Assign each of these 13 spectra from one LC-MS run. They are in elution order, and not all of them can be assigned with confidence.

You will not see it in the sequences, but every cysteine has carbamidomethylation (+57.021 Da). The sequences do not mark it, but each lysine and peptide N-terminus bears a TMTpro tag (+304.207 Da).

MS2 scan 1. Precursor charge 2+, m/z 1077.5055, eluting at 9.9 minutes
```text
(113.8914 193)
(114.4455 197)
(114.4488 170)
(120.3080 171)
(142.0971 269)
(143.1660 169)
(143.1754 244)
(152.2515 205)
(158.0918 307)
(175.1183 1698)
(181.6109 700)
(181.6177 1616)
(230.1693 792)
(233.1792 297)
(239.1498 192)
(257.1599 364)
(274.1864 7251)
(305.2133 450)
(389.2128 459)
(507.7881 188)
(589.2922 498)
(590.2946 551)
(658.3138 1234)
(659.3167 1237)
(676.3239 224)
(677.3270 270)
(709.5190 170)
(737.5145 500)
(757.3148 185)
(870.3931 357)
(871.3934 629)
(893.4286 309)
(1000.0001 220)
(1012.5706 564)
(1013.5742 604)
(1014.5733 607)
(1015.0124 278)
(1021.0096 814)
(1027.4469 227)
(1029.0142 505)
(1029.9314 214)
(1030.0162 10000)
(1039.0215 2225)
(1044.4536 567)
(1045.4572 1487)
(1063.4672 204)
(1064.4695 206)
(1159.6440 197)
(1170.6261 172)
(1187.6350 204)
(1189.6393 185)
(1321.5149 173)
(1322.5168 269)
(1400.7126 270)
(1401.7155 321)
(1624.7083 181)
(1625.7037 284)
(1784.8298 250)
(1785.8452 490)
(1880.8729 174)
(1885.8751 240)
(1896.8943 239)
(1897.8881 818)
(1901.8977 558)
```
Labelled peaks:
| m/z | ion |
|---|---|
| 175.12 | y1 |
| 274.19 | y2 |
| 389.21 | y3 |
| 589.29 | y5 |
| 737.51 | b1 |
| 1012.57 | b3 |
| 158.09 | y1-NH3 |
| 257.16 | y2-NH3 |
| 658.31 | y6-H3PO4 |
| 870.39 | y8-H3PO4 |
| 1044.45 | y10-H3PO4 |
| 709.52 | a1 |
| 305.21 | intact tag |
| 1013.57 | b3 isotope |
| 1014.57 | b3 2nd isotope |
Likeliest peptide: KCDSSPDS[Phospho]AEDVR, probability 0.50 or KCDSS[Phospho]PDSAEDVR, probability 0.30 or KCDS[Phospho]SPDSAEDVR, probability 0.15
Same sequence; the site is what is uncertain.
Measured neutral mass: 2152.996 Da

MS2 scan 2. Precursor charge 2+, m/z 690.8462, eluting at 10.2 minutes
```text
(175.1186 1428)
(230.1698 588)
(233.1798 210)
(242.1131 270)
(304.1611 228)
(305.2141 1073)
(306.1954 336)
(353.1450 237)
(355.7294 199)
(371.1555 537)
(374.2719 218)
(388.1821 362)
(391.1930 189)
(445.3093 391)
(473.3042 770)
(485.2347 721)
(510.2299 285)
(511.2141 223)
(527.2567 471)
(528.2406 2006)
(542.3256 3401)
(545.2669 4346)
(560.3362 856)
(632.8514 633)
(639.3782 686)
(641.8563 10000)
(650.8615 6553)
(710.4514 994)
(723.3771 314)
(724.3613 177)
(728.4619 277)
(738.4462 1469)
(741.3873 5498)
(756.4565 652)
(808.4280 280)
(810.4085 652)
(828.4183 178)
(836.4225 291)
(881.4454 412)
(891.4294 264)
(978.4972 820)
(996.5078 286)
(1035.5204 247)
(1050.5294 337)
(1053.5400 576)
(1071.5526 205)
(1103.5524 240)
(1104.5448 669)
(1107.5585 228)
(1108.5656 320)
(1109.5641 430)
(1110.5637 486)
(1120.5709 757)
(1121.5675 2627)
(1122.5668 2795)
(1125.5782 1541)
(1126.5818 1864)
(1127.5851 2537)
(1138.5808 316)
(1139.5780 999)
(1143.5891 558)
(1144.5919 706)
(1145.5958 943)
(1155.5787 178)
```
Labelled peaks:
| m/z | ion |
|---|---|
| 175.12 | y1 |
| 304.16 | y2 |
| 391.19 | y3 |
| 545.27 | y5 |
| 741.39 | y7 |
| 473.30 | b2 |
| 836.42 | b5 |
| 527.26 | y5-H2O |
| 528.24 | y5-NH3 |
| 723.38 | y7-H2O |
| 724.36 | y7-NH3 |
| 810.41 | y8-H3PO4 |
| 881.45 | y9-H3PO4 |
| 542.33 | b3-H3PO4 |
| 639.38 | b4-H3PO4 |
| 738.45 | b5-H3PO4 |
| 374.27 | a1 |
| 445.31 | a2 |
| 808.43 | a5 |
| 641.86 | precursor-H3PO4++ |
| 242.11 | int. PGS |
| 371.16 | int. PGSE |
| 305.21 | intact tag |
Likeliest peptide: PAS[Phospho]PVPGSER, probability 0.99
Monoisotopic mass: 1379.6771 Da
Measured neutral mass: 1379.678 Da

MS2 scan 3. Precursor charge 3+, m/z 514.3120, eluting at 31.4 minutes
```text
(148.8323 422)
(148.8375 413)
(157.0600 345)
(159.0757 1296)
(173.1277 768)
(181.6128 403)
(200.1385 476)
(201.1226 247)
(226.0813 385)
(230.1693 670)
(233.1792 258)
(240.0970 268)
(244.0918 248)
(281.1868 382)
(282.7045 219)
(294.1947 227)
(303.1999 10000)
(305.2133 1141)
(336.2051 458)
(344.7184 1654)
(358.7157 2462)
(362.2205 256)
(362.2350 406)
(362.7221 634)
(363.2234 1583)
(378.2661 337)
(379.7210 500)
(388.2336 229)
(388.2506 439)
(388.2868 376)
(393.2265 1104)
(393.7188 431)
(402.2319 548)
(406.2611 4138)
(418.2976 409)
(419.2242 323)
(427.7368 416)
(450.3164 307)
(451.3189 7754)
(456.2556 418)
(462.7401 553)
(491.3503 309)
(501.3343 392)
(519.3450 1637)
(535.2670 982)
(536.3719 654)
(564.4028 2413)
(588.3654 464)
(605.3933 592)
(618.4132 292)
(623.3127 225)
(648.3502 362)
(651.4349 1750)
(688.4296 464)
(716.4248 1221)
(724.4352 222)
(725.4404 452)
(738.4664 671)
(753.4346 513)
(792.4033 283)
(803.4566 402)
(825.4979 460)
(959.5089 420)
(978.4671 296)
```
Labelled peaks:
| m/z | ion |
|---|---|
| 451.32 | y1 |
| 564.40 | y2 |
| 282.70 | y2++ |
| 651.43 | y3 |
| 738.47 | y4 |
| 825.50 | y5 |
| 406.26 | b1 |
| 519.35 | b2 |
| 588.37 | b3 |
| 716.42 | b4 |
| 803.46 | b5 |
| 501.33 | b2-H2O |
| 959.51 | b7-H2O |
| 378.27 | a1 |
| 491.35 | a2 |
| 688.43 | a4 |
| 305.21 | intact tag |
Likeliest peptide: TIS[Dehydrated]QSSSLK, probability 0.90
Monoisotopic mass: 1539.9118 Da
Measured neutral mass: 1539.914 Da

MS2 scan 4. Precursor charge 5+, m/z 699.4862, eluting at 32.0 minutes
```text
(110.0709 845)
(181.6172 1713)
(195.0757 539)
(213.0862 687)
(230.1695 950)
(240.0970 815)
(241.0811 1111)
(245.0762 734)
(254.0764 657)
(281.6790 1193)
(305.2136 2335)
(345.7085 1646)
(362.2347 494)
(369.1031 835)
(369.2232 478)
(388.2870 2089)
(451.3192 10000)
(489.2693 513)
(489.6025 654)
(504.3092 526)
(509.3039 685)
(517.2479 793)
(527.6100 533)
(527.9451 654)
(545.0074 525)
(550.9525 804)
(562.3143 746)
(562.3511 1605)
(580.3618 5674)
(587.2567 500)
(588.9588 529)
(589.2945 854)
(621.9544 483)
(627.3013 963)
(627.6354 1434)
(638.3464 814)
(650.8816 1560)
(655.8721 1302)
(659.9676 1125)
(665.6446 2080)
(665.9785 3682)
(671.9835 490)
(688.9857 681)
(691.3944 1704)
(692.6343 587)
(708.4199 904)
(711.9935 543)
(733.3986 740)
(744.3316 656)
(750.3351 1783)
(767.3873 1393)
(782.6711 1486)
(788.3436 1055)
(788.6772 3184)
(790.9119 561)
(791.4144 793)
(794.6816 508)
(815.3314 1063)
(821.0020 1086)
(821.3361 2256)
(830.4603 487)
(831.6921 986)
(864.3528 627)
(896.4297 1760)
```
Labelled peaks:
| m/z | ion |
|---|---|
| 451.32 | y1 |
| 580.36 | y2 |
| 708.42 | y3 |
| 362.23 | b1 |
| 509.30 | b2 |
| 638.35 | b3 |
| 767.39 | b4 |
| 896.43 | b5 |
| 517.25 | b6++ |
| 733.40 | b7++ |
| 489.27 | b7+++ |
| 790.91 | b8++ |
| 527.61 | b8+++ |
| 659.97 | b11+++ |
| 562.35 | y2-H2O |
| 281.68 | y2-H2O++ |
| 691.39 | y3-NH3 |
| 345.71 | y3-H2O++ |
| 245.08 | int. DE |
| 110.07 | imm. H |
| 305.21 | intact tag |
| 489.60 | b7+++ isotope |
| 527.95 | b8+++ isotope |
| 791.41 | b8++ isotope |
Likeliest peptide: GFEEEHKDS[Phospho]DDDS[Phospho]S[Phospho]DDEQEK, probability 0.85
Monoisotopic mass: 3492.3990 Da
Measured neutral mass: 3492.395 Da

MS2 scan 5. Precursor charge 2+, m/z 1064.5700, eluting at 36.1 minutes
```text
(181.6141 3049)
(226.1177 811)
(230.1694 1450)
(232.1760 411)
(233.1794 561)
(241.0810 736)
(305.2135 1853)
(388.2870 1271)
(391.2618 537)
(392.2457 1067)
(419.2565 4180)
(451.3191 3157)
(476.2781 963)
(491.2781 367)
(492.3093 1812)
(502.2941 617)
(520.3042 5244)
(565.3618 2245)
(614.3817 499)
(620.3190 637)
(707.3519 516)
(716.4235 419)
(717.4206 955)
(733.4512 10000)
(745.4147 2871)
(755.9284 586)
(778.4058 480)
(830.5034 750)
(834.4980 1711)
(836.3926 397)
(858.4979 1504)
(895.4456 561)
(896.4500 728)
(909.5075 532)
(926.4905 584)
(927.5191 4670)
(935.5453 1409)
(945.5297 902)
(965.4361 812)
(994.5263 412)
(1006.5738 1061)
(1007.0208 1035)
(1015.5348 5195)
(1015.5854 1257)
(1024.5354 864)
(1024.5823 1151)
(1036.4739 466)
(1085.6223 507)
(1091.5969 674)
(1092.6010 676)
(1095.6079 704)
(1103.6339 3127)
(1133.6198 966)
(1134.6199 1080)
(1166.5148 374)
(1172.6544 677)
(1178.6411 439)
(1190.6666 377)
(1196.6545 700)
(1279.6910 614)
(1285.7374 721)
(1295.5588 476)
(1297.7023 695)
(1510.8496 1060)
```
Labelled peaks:
| m/z | ion |
|---|---|
| 451.32 | y1 |
| 565.36 | y2 |
| 733.45 | y4 |
| 834.50 | y5 |
| 935.55 | y6 |
| 1006.57 | y7 |
| 1103.63 | y8 |
| 419.26 | b1 |
| 520.30 | b2 |
| 745.41 | b4 |
| 858.50 | b5 |
| 716.42 | y4-NH3 |
| 1085.62 | y8-H2O |
| 1172.65 | y9-H3PO4 |
| 1285.74 | y10-H3PO4 |
| 1510.85 | y12-H3PO4 |
| 755.93 | y12-H3PO4++ |
| 502.29 | b2-H2O |
| 927.52 | b6-H3PO4 |
| 1095.61 | b8-H3PO4 |
| 1196.65 | b9-H3PO4 |
| 1297.70 | b10-H3PO4 |
| 391.26 | a1 |
| 492.31 | a2 |
| 717.42 | a4 |
| 830.50 | a5 |
| 1015.59 | precursor-H3PO4++ |
| 226.12 | int. PQ |
| 305.21 | intact tag |
Likeliest peptide: NTPQLS[Phospho]PATTPANK, probability 0.99
Monoisotopic mass: 2127.1222 Da
Measured neutral mass: 2127.125 Da

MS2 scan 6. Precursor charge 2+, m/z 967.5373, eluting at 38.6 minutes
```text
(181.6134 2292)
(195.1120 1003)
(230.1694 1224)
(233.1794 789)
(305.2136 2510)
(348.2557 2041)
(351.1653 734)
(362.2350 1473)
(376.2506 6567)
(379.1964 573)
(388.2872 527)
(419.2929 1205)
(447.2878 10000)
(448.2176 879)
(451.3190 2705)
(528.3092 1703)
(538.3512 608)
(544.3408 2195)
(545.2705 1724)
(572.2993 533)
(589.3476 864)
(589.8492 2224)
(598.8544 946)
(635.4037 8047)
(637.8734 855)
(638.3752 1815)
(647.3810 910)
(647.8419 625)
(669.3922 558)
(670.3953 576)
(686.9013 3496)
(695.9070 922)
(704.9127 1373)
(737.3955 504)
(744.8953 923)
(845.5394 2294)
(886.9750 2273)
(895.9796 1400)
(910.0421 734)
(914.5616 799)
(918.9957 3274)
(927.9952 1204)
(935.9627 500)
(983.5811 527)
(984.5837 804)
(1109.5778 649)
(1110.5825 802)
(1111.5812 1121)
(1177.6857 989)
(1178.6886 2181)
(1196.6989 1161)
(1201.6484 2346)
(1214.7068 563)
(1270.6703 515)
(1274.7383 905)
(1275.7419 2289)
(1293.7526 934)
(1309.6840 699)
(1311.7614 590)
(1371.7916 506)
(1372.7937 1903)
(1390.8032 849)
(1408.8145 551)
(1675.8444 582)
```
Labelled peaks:
| m/z | ion |
|---|---|
| 451.32 | y1 |
| 538.35 | y2 |
| 635.40 | y3 |
| 845.54 | y5 |
| 376.25 | b1 |
| 447.29 | b2 |
| 544.34 | b3 |
| 914.56 | y6-H3PO4 |
| 348.26 | a1 |
| 419.29 | a2 |
| 379.20 | int. PPPS |
| 305.21 | intact tag |
Likeliest peptide: AAPPPPSS[Phospho]PLPSK, probability 0.95 or AAPPPPS[Phospho]SPLPSK, probability 0.05
Same sequence; the site is what is uncertain.
Monoisotopic mass: 1933.0571 Da
Measured neutral mass: 1933.060 Da

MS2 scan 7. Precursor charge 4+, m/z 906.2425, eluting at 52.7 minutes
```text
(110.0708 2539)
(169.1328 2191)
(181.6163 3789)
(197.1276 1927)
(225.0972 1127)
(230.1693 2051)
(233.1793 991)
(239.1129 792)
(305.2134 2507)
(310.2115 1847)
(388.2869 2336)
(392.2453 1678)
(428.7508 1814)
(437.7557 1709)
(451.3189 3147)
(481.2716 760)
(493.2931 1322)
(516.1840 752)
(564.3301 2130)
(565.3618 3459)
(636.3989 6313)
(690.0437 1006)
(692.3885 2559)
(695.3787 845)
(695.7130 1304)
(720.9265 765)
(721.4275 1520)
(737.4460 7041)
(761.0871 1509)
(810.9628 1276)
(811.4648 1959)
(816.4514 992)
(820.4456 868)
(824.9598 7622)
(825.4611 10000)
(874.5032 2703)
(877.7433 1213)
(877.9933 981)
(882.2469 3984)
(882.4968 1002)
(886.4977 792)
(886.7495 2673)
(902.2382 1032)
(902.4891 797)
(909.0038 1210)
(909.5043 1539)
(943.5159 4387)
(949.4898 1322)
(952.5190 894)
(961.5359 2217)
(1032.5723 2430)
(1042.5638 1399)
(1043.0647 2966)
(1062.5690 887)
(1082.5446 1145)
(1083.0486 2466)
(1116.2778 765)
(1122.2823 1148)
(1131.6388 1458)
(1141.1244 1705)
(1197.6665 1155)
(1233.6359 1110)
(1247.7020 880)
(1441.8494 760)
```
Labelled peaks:
| m/z | ion |
|---|---|
| 392.25 | a1 |
| 305.21 | intact tag |
Likeliest peptide: DKPVPEQILNYYRANEVQQFRYSR, probability 0.25 or ACRPPGSPGRAPPPTPAPSGCDPRLRPIILR via the M+1 peak, probability 0.20
Another sequence also explains some of the peaks.
Measured neutral mass: 3620.941 Da

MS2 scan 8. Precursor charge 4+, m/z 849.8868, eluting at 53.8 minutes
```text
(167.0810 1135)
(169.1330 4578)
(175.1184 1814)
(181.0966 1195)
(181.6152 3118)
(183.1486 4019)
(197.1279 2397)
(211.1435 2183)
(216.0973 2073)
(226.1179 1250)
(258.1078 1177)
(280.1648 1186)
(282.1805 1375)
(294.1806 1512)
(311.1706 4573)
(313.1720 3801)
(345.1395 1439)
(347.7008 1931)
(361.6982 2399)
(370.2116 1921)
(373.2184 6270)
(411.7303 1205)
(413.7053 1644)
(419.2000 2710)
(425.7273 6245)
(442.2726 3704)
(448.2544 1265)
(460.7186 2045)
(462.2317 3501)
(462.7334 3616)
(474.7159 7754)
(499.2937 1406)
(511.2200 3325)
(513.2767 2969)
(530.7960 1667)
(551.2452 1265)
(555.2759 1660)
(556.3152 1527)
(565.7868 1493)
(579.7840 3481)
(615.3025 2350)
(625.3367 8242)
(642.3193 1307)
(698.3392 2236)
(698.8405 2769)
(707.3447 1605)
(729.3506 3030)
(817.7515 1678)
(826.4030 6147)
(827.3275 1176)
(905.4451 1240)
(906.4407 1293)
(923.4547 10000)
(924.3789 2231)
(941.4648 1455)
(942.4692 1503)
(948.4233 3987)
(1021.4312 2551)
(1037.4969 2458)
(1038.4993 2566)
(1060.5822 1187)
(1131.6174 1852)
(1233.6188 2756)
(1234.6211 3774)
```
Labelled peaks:
| m/z | ion |
|---|---|
| 175.12 | y1 |
| 373.22 | y3 |
| 827.33 | y7 |
| 924.38 | y8 |
| 1021.43 | y9 |
| 511.22 | y9++ |
| 442.27 | b1 |
| 499.29 | b2 |
| 556.32 | b3 |
| 948.42 | b6 |
| 474.72 | b6++ |
| 579.78 | b8++ |
| 615.30 | b9++ |
| 513.28 | y5-H3PO4 |
| 642.32 | y6-H3PO4 |
| 729.35 | y7-H3PO4 |
| 826.40 | y8-H3PO4 |
| 413.71 | y8-H3PO4++ |
| 923.45 | y9-H3PO4 |
| 462.23 | y9-H3PO4++ |
| 1037.50 | y10-H3PO4 |
| 1233.62 | y12-H3PO4 |
| 625.34 | b4-H3PO4 |
| 313.17 | b4-H3PO4++ |
| 361.70 | b5-H3PO4++ |
| 425.73 | b6-H3PO4++ |
| 1060.58 | b8-H3PO4 |
| 530.80 | b8-H3PO4++ |
| 1131.62 | b9-H3PO4 |
| 707.34 | b11-H3PO4++ |
| 169.13 | int. PV-CO |
| 183.15 | int. PL-CO |
| 197.13 | int. PV |
| 211.14 | int. PL |
| 216.10 | int. SQ |
| 226.12 | int. PQ |
| 258.11 | int. QE |
| 282.18 | int. PLA |
| 311.17 | int. PVN |
| 345.14 | int. SQE |
| 555.28 | int. PLSQE |
| 462.73 | y9-H3PO4++ isotope |
| 1038.50 | y10-H3PO4 isotope |
| 1234.62 | y12-H3PO4 isotope |
Likeliest peptide: HGGS[Phospho]PQPLATT[Phospho]PLSQEPVNPPSEAS[Phospho]PTR, probability 0.75 or HGGS[Phospho]PQPLAT[Phospho]TPLSQEPVNPPSEAS[Phospho]PTR, probability 0.15 or HGGS[Phospho]PQPLATTPLS[Phospho]QEPVNPPSEAS[Phospho]PTR, probability 0.05
Same sequence; the site is what is uncertain.
Measured neutral mass: 3395.518 Da

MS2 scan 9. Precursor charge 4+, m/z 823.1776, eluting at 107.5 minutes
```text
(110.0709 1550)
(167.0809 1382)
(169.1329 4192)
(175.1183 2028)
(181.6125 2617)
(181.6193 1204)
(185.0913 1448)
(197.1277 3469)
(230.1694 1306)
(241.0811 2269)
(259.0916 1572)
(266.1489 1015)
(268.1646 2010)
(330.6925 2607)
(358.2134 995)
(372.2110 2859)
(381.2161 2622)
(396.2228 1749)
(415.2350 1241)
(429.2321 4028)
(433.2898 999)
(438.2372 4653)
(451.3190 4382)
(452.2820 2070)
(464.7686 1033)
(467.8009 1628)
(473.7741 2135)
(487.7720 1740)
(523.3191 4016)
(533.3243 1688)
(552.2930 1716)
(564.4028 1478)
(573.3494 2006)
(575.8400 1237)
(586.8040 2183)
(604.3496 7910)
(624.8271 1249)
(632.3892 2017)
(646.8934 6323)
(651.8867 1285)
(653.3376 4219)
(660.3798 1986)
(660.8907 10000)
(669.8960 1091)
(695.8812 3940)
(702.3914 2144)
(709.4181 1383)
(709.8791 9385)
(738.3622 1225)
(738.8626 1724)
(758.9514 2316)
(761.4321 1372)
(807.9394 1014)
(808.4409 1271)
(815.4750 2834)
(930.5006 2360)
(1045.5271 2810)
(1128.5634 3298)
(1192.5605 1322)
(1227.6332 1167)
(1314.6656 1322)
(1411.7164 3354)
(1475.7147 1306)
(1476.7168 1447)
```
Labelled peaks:
| m/z | ion |
|---|---|
| 175.12 | y1 |
| 573.35 | y4 |
| 702.39 | y5 |
| 815.48 | y6 |
| 930.50 | y7 |
| 1045.53 | y8 |
| 1192.56 | y9 |
| 1475.71 | y12 |
| 738.36 | y12++ |
| 433.29 | b2++ |
| 624.83 | b5++ |
| 653.34 | b6++ |
| 709.88 | b7++ |
| 807.94 | b9++ |
| 1128.56 | y9-CH4SO |
| 1227.63 | y10-CH4SO |
| 1314.67 | y11-CH4SO |
| 1411.72 | y12-CH4SO |
| 467.80 | b3-H3PO4++ |
| 575.84 | b5-H3PO4++ |
| 604.35 | b6-H3PO4++ |
| 660.89 | b7-H3PO4++ |
| 709.42 | b8-H3PO4++ |
| 758.95 | b9-H3PO4++ |
| 268.16 | int. GIP |
| 396.22 | int. PVAQ |
| 738.86 | y12++ isotope |
| 808.44 | b9++ isotope |
| 1476.72 | y12 isotope |
Likeliest peptide: KQS[Phospho]SEGIPVAQPSVM[Oxidation]DDIEVWLR via the M+1 peak, probability 0.90 or KQSS[Phospho]EGIPVAQPSVM[Oxidation]DDIEVWLR via the M+1 peak, probability 0.10
Same sequence; the site is what is uncertain.
Monoisotopic mass: 3287.6758 Da
Measured neutral mass: 3288.681 Da (M+1 peak)

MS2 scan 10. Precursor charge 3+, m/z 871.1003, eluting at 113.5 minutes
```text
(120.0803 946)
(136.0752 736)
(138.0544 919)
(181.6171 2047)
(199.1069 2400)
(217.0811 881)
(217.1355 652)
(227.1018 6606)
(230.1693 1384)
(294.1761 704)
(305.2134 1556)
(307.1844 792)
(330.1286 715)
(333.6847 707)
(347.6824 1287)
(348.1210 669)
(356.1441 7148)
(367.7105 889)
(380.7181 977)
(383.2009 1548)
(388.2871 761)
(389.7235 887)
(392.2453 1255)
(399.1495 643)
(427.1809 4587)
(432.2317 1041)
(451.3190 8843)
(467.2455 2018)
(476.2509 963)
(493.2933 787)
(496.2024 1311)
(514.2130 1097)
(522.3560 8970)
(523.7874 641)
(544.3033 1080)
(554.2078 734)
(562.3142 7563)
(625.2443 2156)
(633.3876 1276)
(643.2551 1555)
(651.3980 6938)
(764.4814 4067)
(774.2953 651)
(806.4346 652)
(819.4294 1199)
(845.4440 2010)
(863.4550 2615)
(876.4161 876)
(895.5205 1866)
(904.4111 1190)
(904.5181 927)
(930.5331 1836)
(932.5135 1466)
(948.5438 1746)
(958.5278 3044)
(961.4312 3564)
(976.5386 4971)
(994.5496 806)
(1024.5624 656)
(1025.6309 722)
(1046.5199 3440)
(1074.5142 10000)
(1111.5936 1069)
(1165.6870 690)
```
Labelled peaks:
| m/z | ion |
|---|---|
| 451.32 | y1 |
| 522.36 | y2 |
| 651.40 | y3 |
| 764.48 | y4 |
| 895.52 | y5 |
| 1024.56 | y6 |
| 1111.59 | y7 |
| 392.25 | b1 |
| 493.29 | b2 |
| 904.41 | b5 |
| 961.43 | b6 |
| 1074.51 | b7 |
| 633.39 | y3-H2O |
| 562.31 | b3-H3PO4 |
| 806.43 | b5-H3PO4 |
| 863.46 | b6-H3PO4 |
| 976.54 | b7-H3PO4 |
| 876.42 | a5 |
| 1046.52 | a7 |
| 199.11 | int. PE-CO |
| 217.08 | int. SE |
| 227.10 | int. PE |
| 330.13 | int. EEA |
| 348.12 | int. SEM |
| 356.14 | int. PEE |
| 427.18 | int. PEEA |
| 514.21 | int. PEEAS |
| 643.26 | int. PEEASE |
| 120.08 | imm. F |
| 305.21 | intact tag |
Likeliest peptide: STS[Phospho]PFGIPEEASEMLEAK, probability 0.98
Monoisotopic mass: 2610.2785 Da
Measured neutral mass: 2610.279 Da

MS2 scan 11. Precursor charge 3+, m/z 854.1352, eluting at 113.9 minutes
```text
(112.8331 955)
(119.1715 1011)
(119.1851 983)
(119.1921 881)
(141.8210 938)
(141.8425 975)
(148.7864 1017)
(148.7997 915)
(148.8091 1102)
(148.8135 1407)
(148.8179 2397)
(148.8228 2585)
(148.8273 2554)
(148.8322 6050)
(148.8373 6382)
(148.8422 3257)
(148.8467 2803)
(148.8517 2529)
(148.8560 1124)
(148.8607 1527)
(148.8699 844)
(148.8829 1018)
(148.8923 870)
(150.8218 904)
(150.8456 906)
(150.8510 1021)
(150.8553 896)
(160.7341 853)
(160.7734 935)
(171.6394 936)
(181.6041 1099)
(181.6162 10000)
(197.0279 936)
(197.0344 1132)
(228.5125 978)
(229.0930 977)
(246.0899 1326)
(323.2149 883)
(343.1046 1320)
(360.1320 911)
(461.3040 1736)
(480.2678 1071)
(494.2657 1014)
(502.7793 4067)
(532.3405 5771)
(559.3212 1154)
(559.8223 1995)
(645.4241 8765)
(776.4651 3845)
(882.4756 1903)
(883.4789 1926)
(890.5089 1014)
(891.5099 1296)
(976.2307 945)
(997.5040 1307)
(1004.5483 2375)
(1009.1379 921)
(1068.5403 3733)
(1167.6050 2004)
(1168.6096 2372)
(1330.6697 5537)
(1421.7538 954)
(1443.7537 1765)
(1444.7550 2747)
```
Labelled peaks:
| m/z | ion |
|---|---|
| 882.48 | y7 |
| 997.50 | y8 |
| 1068.54 | y9 |
| 1167.61 | y10 |
| 1330.67 | y11 |
| 1443.75 | y12 |
| 461.30 | b2 |
| 532.34 | b3 |
| 645.42 | b4 |
| 776.47 | b5 |
| 890.51 | b6 |
| 1004.55 | b7 |
| 360.13 | int. MNN |
| 883.48 | y7 isotope |
| 1168.61 | y10 isotope |
| 1444.76 | y12 isotope |
Likeliest peptide: GVAIMNNIIYVADTENHLIR, probability 0.99
Monoisotopic mass: 2559.3804 Da
Measured neutral mass: 2559.384 Da

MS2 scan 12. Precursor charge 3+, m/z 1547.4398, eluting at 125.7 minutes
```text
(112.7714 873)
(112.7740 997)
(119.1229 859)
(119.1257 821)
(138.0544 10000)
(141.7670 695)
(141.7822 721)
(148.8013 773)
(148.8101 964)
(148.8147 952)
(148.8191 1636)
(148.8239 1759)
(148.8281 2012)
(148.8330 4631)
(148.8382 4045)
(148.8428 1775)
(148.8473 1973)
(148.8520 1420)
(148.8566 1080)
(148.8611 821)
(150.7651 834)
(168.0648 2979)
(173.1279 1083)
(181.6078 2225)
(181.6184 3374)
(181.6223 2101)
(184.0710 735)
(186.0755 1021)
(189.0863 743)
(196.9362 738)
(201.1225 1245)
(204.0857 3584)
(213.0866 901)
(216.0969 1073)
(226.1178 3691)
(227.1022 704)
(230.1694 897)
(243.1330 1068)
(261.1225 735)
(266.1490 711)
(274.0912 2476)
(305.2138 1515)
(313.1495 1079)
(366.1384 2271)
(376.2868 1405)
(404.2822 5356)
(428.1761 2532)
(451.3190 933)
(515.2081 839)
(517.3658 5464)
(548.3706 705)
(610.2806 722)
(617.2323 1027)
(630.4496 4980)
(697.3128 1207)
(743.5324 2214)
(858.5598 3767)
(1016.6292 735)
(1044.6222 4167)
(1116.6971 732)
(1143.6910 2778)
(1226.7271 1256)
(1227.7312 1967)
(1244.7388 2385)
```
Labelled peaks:
| m/z | ion |
|---|---|
| 404.28 | b1 |
| 517.37 | b2 |
| 630.45 | b3 |
| 743.53 | b4 |
| 858.56 | b5 |
| 1044.62 | b7 |
| 1143.69 | b8 |
| 1244.74 | b9 |
| 1226.73 | b9-H2O |
| 376.29 | a1 |
| 1016.63 | a7 |
| 313.15 | int. PQS |
| 428.18 | int. PQSD |
| 515.21 | int. PQSDS |
| 305.21 | intact tag |
| 1227.73 | b9-H2O isotope |
Likeliest peptide: VLLLDGEVTPYANTNNNAVDCNQVQLPQSDSSLQSLETSV via the M+3 peak, probability 0.55
Measured neutral mass: 4639.298 Da (M+3 peak)

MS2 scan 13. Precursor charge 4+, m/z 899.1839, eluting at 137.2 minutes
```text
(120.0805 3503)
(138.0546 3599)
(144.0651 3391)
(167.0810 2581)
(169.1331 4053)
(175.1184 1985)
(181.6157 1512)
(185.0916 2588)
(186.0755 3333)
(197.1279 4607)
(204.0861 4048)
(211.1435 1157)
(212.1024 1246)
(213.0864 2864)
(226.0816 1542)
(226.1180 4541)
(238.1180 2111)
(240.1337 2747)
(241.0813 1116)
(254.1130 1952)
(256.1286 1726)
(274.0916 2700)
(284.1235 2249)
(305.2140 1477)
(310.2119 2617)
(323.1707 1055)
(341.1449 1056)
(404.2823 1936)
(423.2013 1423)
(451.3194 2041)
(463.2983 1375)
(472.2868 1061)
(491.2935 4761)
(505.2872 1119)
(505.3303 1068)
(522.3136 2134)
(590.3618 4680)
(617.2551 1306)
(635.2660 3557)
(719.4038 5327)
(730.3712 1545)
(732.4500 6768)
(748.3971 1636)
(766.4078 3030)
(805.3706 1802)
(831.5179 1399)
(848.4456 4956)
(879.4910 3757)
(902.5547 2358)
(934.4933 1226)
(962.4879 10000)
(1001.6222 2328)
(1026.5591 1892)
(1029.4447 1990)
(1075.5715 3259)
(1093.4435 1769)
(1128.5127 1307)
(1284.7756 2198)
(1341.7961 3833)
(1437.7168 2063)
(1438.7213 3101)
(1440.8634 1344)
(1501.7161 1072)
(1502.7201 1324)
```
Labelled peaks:
| m/z | ion |
|---|---|
| 175.12 | y1 |
| 423.20 | y3 |
| 212.10 | y3++ |
| 491.29 | b1 |
| 590.36 | b2 |
| 719.40 | b3 |
| 848.45 | b4 |
| 962.49 | b5 |
| 1075.57 | b6 |
| 472.29 | y4-CH4SO |
| 730.37 | y6-CH4SO |
| 1093.44 | y9-H3PO4 |
| 1501.72 | y13-H3PO4 |
| 463.30 | a1 |
| 934.49 | a5 |
| 310.21 | int. LPV |
| 635.27 | int. PSSFTD |
| 120.08 | imm. F |
| 305.21 | intact tag |
| 1502.72 | y13-H3PO4 isotope |
Likeliest peptide: WVEENIPSSFTDVALPVLVDS[Phospho]DEEIM[Oxidation]TR via the M+2 peak, probability 0.75 or WVEENIPSSFTDVALPVLVDSDEEIM[Oxidation]T[Phospho]R via the M+2 peak, probability 0.05
Same sequence; the site is what is uncertain.
Measured neutral mass: 3592.706 Da (M+2 peak)

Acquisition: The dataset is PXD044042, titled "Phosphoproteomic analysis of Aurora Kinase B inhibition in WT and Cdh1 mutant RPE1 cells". The biological source of the sample is Homo sapiens. Experimental condition: strain: RPE1; material: cells; tmt mix: wild type and Cdh1 mutant, barasertib and untreated. Enzymatic digestion was performed using trypsin. MS/MS on Orbitrap Eclipse, fragmentation by HCD.